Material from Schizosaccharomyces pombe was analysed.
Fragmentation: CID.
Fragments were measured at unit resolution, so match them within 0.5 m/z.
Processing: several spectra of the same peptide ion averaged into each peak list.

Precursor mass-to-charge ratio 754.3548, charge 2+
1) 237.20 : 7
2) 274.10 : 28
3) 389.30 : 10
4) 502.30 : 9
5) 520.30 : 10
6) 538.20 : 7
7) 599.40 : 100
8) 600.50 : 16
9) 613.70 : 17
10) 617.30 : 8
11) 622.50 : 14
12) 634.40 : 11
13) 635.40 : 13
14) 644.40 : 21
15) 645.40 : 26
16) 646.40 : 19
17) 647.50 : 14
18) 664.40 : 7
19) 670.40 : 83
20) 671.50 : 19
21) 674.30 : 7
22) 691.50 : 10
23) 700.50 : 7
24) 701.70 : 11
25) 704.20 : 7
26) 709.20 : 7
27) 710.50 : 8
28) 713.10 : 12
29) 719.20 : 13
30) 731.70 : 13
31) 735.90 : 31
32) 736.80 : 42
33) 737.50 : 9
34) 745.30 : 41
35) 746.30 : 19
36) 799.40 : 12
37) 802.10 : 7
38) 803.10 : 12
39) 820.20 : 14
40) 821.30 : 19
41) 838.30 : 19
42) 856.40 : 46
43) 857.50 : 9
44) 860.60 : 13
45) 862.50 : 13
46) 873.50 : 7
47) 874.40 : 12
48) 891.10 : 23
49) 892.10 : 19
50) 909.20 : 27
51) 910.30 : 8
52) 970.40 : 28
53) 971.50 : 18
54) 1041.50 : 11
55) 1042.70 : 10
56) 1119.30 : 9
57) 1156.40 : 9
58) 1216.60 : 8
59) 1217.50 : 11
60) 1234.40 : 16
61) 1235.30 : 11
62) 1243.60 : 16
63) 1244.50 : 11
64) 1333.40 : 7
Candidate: TYSDANGEAPIDVR
Certainty: 0.99
Other possibilities: none in contention
PTMs: none
Protein: DNA-directed RNA polymerase III subunit rpc5 (rpc37, O74883)
Protein positions: 54-67
Order taken from the database: none
Explained peaks: a2 = 237.20, y2 = 274.10, y3 = 389.30, y4 = 502.30, b5-H2O = 520.30, b5 = 538.20, y5 = 599.40, y5 iso1 = 600.50, y12²⁺ = 622.50, y6 = 670.40, y6 iso1 = 671.50, y13²⁺ = 704.20, b7 = 709.20, p-H2O²⁺ = 745.30, y7 = 799.40, b8-H2O = 820.20, b8-NH3 = 821.30, b8 = 838.30, y8 = 856.40, y8 iso1 = 857.50, b9 = 909.20, b9 iso1 = 910.30, y9 = 970.40, y9 iso1 = 971.50, y10 = 1041.50, b11 = 1119.30, y11 = 1156.40, b12-H2O = 1216.60, b12-NH3 = 1217.50, b12 = 1234.40, b12 iso1 = 1235.30, y12 = 1243.60, y12 iso1 = 1244.50, b13 = 1333.40